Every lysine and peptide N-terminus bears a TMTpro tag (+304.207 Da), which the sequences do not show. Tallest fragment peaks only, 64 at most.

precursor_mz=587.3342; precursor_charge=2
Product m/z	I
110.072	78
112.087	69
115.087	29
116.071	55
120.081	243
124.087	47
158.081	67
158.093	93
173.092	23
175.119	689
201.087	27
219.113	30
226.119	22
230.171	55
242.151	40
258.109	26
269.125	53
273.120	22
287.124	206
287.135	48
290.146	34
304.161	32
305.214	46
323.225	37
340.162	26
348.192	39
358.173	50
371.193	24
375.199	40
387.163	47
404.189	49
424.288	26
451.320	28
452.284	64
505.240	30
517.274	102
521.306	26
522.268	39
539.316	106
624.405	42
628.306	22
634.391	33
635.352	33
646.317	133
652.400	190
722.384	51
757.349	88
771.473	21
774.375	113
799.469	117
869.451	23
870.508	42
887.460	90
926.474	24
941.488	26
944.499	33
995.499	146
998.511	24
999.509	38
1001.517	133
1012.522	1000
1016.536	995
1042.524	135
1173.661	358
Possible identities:
* FSLFAER (confidence 99%)
Modified residues: only the fixed ones
Formula: C49[13C]7H85N11[15N]2O14
Calculated monoisotopic mass: 1172.6514 Da
Species: Homo sapiens
Neutral mass: 1172.654 Da
Annotated peaks: {"imm. R-17": 112.09, "imm. F": 120.08, "y1-17": 158.09, "y1": 175.12, "y2-17": 287.14, "y2": 304.16, "cleaved tag": 305.21, "int. SLF": 348.19, "y3-17": 358.17, "y3": 375.20, "a1": 424.29, "b1": 452.28, "y4-17": 505.24, "b2-18": 521.31, "y4": 522.27, "b2": 539.32, "a3": 624.41, "b3-18": 634.39, "y5": 635.35, "b3": 652.40, "y6": 722.38, "a4": 771.47, "b4": 799.47, "b5": 870.51, "p": 1173.66}

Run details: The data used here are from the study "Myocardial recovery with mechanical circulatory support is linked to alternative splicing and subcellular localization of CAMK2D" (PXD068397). Source species: Homo sapiens. Protein digestion was performed with trypsin. Data were collected on Q Exactive HF-X. Where isotope peaks gave a fragment's charge, it was converted to its singly charged m/z.